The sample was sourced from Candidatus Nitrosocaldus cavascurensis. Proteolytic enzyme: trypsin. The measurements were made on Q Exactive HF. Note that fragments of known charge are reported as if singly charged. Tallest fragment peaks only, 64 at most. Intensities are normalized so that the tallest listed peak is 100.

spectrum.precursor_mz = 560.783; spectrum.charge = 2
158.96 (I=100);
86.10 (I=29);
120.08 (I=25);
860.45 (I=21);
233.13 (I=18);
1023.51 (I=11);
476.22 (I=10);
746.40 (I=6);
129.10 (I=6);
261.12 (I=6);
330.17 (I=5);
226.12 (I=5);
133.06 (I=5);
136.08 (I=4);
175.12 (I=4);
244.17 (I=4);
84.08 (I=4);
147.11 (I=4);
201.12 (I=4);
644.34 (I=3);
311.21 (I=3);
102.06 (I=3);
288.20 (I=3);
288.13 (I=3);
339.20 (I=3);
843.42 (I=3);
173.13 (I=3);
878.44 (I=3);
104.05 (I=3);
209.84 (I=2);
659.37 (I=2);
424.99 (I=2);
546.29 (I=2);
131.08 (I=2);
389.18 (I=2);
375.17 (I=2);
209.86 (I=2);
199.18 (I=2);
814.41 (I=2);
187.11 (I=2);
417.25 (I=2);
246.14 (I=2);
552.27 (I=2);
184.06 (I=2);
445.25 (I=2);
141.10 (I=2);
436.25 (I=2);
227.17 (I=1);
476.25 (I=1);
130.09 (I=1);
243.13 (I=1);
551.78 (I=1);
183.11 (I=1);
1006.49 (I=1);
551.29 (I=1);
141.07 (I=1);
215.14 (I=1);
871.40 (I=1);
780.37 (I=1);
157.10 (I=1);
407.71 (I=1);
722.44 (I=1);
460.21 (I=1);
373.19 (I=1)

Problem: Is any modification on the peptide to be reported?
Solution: Nope.

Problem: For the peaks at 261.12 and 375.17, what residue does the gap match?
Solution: A residue mass of 114.04, that of asparagine (N), matches the observed gap of 114.05.

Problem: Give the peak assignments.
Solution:
* 86.10 = L/I immonium
* 102.06 = E immonium
* 136.08 = Y immonium
* 175.12 = y1
* 233.13 = a2
* 261.12 = b2
* 288.20 = y2
* 330.17 = int(SLE)
* 375.17 = b3
* 417.25 = y3
* 546.29 = y4
* 551.78 = precursor-H2O^2+
* 552.27 = precursor-NH3^2+
* 659.37 = y5
* 746.40 = y6
* 843.42 = y7-NH3
* 860.45 = y7
* 1006.49 = y8-NH3
* 1023.51 = y8

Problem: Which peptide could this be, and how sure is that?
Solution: PYNSLEELR
Match confidence: 99%

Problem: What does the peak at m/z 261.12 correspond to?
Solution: The peak at m/z 261.12 is the ion b2, which here means the first 2 residues (PY), charge 1+.